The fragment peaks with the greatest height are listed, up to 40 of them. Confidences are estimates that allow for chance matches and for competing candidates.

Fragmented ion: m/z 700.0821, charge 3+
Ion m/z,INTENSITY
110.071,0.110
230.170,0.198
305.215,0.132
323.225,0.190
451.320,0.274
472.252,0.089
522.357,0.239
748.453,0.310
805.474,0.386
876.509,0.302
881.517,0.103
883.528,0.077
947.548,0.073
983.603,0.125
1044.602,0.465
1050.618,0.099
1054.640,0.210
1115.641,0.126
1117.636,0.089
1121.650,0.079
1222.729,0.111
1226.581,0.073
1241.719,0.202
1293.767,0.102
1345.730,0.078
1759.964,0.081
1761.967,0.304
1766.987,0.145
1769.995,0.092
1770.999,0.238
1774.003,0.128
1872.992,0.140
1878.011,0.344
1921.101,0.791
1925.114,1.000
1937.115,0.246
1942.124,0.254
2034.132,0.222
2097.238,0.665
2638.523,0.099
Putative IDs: none found
Observed mass: 2097.224 Da

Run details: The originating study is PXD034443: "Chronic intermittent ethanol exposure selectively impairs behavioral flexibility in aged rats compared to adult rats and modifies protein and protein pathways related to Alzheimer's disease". Taxonomy: Rattus norvegicus. The sample: material: hippocampus; time: young adult (8 weeks old at start); tmt mix: ethanol gavage and water gavage rats; fraction: 5. Protein cleavage by trypsin. Recorded on Q Exactive HF.